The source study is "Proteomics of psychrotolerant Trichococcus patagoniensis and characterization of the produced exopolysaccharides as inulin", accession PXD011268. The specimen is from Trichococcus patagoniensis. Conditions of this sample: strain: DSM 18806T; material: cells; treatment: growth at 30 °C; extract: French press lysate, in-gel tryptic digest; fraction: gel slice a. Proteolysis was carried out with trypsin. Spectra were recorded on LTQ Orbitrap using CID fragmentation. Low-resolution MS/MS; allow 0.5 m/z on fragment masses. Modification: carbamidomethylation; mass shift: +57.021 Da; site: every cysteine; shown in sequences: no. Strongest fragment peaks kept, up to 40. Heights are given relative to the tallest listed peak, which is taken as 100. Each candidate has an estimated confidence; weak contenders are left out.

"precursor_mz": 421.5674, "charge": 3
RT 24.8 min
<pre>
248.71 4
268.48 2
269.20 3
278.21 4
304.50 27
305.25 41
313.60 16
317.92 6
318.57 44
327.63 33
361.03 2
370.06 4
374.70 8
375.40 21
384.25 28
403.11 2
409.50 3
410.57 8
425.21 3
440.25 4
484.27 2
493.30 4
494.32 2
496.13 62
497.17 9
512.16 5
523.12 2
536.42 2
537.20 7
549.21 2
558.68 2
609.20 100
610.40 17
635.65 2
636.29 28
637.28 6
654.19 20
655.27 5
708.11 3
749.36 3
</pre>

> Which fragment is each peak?
| m/z | ion |
|---|---|
| 305.25 | y(5)²⁺ |
| 318.57 | b(6)-H2O²⁺ |
| 327.63 | b(6)²⁺ |
| 375.40 | b(7)-H2O²⁺ |
| 384.25 | b(7)²⁺ |
| 403.11 | y(7)²⁺ |
| 425.21 | y(3) |
| 440.25 | b(4)-H2O |
| 493.30 | b(9)²⁺ |
| 496.13 | y(4) |
| 497.17 | y(4) M+1 |
| 537.20 | b(5)-H2O |
| 609.20 | y(5) |
| 636.29 | b(6)-H2O |
| 654.19 | b(6) |
| 655.27 | b(6) M+1 |
| 749.36 | b(7)-H2O |

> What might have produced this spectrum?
{"EKLSPVLAM[+15.9949]MK": "90%", "EKLSPVLAMM[+15.9949]K": "5%"}

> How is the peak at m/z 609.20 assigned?
Ion: y(5). m/z: 609.20. Corresponds to the last 5 residues (LAMMK), charge 1+.

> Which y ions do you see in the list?
y3, y4, y5 and y7.

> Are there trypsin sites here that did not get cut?
Missed sites: 1, after K2.